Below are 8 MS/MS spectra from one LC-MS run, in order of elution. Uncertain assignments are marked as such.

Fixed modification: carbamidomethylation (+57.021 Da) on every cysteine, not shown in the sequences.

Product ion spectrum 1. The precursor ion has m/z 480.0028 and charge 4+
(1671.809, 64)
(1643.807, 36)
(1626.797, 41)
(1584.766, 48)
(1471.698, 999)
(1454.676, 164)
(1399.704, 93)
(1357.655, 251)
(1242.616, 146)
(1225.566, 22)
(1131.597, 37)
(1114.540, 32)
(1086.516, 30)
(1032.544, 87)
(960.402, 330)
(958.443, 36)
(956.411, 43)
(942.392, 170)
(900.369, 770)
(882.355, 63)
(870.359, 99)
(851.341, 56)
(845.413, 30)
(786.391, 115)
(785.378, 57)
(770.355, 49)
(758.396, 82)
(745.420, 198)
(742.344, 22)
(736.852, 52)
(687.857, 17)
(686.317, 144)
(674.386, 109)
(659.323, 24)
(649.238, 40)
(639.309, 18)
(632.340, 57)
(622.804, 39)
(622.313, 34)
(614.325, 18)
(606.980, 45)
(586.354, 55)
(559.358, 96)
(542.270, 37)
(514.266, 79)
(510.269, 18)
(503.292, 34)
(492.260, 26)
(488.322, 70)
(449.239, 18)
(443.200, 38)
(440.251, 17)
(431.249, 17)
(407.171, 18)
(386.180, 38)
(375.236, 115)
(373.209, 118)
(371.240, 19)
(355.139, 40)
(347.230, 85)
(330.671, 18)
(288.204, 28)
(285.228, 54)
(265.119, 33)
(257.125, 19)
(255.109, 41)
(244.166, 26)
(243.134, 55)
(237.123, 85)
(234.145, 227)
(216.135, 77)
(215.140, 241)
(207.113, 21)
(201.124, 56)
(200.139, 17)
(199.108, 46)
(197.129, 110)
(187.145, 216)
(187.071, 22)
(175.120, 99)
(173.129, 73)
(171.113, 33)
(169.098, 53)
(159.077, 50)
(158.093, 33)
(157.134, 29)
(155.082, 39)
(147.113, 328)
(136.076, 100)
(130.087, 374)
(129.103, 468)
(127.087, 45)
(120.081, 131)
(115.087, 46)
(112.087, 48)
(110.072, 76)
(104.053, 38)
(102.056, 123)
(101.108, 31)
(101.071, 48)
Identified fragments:
| m/z | ion |
|---|---|
| 101.108 | imm K |
| 102.056 | imm E |
| 112.087 | imm R-NH3 |
| 120.081 | imm F |
| 129.103 | y1-H2O |
| 130.087 | y1-NH3 |
| 147.113 | y1 |
| 216.135 | y2-H2O |
| 234.145 | y2 |
| 347.230 | y3 |
| 542.270 | b5 |
| 758.396 | a7 |
| 786.391 | b7 |
| 1032.544 | y9 |
| 1131.597 | y10 |
Proposed sequence: VNDRGPFVGDREIDLSK, 0.90
Calculated monoisotopic mass: 1915.9752 Da
Error: +3.6 ppm
Intensity explained: 24%
Cleavages seen: 6 of 16
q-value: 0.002

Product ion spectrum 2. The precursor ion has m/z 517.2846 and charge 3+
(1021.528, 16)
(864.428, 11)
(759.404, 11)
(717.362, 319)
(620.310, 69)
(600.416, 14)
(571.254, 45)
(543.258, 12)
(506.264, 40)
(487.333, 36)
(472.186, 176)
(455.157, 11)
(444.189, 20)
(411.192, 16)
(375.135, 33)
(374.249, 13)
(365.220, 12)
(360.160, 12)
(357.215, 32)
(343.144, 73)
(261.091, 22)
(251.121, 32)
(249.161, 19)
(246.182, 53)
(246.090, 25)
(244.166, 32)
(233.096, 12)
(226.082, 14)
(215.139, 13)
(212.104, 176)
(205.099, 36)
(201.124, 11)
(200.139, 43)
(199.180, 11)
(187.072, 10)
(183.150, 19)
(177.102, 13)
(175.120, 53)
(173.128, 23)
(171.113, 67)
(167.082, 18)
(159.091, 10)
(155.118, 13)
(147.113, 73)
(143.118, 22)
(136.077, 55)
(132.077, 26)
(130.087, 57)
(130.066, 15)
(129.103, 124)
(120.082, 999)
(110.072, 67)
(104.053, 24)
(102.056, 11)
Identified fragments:
| m/z | ion |
|---|---|
| 120.082 | imm F |
| 175.120 | y1 |
| 226.082 | b2-NH3 |
| 374.249 | y3 |
| 487.333 | y4 |
| 600.416 | y5 |
Proposed sequence: NQDASISSFILAKR, 0.55
Apparently also in the isolation window: LGFPNMEVK (2+, m/z 517.77): y1 147.113, b2 171.113, y2 246.182, y4 506.264, y5 620.310, y6 717.362, y7 864.428

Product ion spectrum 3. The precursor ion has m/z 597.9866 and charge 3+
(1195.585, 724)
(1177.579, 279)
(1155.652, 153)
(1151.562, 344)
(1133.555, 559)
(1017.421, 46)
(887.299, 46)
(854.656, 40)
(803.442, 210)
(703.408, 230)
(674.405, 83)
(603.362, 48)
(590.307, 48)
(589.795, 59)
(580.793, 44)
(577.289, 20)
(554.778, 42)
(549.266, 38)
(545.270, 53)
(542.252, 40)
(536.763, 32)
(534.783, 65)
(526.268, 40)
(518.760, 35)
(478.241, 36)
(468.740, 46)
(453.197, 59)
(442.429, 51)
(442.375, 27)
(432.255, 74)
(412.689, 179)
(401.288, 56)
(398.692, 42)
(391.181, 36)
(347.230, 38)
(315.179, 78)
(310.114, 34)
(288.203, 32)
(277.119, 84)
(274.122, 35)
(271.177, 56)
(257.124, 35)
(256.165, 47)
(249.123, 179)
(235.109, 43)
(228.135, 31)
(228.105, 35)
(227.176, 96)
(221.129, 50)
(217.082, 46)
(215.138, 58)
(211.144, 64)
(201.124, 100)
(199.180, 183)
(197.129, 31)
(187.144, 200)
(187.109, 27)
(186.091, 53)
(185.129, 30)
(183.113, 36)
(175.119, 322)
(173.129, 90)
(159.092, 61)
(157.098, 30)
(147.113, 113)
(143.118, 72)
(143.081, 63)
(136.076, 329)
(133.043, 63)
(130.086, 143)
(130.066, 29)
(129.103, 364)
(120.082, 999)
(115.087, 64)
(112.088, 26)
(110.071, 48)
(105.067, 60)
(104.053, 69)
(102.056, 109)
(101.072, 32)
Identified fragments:
| m/z | ion |
|---|---|
| 101.072 | imm Q |
| 102.056 | imm E |
| 104.053 | imm M |
| 112.088 | imm R-NH3 |
| 115.087 | a2 |
| 136.076 | imm Y |
| 143.081 | b2 |
| 175.119 | y1 |
| 256.165 | b3 |
| 271.177 | y2-NH3 |
| 288.203 | y2 |
| 401.288 | y3 |
| 545.270 | b6-H2O |
| 603.362 | y5 |
| 674.405 | y6 |
| 803.442 | y7 |
Proposed sequence: AALYGSQNAIEAAMLLR, 0.90
Calculated monoisotopic mass: 1790.9349 Da
Error: +1.7 ppm
Intensity explained: 18%
Cleavages seen: 8 of 16
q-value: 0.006

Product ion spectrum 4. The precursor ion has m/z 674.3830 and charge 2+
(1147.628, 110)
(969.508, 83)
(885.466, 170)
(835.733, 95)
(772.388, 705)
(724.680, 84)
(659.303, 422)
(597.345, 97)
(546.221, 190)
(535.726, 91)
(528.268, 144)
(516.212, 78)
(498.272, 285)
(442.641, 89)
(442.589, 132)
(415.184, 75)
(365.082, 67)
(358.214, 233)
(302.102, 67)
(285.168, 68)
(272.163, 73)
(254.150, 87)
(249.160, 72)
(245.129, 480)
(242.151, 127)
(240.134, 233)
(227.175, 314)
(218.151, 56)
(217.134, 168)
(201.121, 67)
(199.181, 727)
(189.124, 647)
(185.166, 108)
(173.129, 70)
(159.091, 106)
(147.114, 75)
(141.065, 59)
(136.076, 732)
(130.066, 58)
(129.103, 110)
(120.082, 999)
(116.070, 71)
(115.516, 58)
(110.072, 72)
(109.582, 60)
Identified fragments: no assignments
Proposed sequence: no reliable match

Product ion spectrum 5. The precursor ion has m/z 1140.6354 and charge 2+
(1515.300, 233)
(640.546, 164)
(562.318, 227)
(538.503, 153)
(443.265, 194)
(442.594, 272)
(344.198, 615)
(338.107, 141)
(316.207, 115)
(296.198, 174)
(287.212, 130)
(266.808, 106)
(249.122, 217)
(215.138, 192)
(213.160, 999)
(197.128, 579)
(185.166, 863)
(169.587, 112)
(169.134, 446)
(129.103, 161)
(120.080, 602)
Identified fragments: no assignments
Proposed sequence: no peptide assigned

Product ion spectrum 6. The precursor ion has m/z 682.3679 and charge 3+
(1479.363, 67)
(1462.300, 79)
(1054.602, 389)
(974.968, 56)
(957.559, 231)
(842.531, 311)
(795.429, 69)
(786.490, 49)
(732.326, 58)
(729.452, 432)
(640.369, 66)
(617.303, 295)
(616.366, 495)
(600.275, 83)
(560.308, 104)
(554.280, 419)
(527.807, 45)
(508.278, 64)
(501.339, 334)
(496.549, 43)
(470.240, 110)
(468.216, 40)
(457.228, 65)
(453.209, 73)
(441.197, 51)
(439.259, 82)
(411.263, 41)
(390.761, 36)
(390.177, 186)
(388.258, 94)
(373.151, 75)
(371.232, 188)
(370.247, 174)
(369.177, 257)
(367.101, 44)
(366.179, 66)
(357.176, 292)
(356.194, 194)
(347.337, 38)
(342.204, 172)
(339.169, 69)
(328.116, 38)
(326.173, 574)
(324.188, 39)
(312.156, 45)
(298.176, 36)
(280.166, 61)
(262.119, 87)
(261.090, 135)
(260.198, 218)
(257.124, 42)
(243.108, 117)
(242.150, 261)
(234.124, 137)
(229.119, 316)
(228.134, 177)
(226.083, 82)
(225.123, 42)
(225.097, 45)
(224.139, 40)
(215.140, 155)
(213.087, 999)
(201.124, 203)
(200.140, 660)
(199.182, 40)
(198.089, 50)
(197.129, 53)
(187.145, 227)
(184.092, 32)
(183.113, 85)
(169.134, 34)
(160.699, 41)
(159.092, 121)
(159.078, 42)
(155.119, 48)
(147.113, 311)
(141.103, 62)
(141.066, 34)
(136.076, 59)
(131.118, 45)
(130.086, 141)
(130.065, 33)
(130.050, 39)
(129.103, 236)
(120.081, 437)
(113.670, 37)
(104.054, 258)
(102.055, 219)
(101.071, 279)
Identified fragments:
| m/z | ion |
|---|---|
| 101.071 | imm Q |
| 102.055 | imm E |
| 129.103 | y1-H2O |
| 130.086 | y1-NH3 |
| 136.076 | imm Y |
| 147.113 | y1 |
| 187.145 | a2 |
| 197.129 | b2-H2O |
| 215.140 | b2 |
| 260.198 | y2 |
| 312.156 | b3-NH3 |
| 370.247 | y3-H2O |
| 371.232 | y3-NH3 |
| 388.258 | y3 |
| 508.278 | b5-NH3 |
| 729.452 | y6 |
| 842.531 | y7 |
Proposed sequence: TINPVPEDYSSIVIEQIK, 0.85
Calculated monoisotopic mass: 2044.0728 Da
Error: +4.4 ppm
Intensity explained: 24%
Cleavages seen: 6 of 17
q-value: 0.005
Apparently also in the isolation window: NIQNFMELPDLIDIQLK (3+, m/z 682.03): b2 228.134, b3 356.194, b4 470.240, y4 501.339, y5 616.366, b5 617.303, y8 957.559

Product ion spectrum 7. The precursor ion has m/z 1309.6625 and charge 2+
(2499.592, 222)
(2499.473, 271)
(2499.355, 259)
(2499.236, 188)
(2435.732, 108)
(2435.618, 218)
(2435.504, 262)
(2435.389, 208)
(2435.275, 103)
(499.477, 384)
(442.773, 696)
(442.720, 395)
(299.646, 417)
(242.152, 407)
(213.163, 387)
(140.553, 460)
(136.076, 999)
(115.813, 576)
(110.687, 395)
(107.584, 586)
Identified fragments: no assignments
Proposed sequence: no confident match

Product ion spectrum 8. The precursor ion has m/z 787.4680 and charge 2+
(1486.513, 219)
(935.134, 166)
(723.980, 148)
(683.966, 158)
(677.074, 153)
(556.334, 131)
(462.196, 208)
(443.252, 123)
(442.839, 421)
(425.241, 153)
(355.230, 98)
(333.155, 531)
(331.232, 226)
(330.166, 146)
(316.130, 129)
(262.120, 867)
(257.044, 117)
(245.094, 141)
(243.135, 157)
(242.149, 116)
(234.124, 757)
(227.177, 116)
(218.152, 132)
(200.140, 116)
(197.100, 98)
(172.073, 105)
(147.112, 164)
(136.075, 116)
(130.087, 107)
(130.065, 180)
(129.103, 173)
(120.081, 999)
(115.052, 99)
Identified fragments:
| m/z | ion |
|---|---|
| 120.081 | imm F |
| 129.103 | y1-H2O |
| 130.087 | y1-NH3 |
| 147.112 | y1 |
| 200.140 | y2-H2O |
| 218.152 | y2 |
| 234.124 | a2 |
| 243.135 | internal EI |
| 245.094 | b2-NH3 |
| 262.120 | b2 |
| 316.130 | b3-NH3 |
| 330.166 | internal SLE |
| 331.232 | y3 |
| 333.155 | b3 |
| 443.252 | internal LSLE |
| 462.196 | b4 |
| 556.334 | y5-NH3 |
Proposed sequence: NFAEILLSLEILAK, 0.90
Calculated monoisotopic mass: 1572.9127 Da
Error: +5.6 ppm
Intensity explained: 67%
Cleavages seen: 6 of 13
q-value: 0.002

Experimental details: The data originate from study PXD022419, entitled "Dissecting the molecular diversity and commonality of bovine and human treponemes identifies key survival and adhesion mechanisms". Protease: trypsin. What were the spectra measured on? Q Exactive.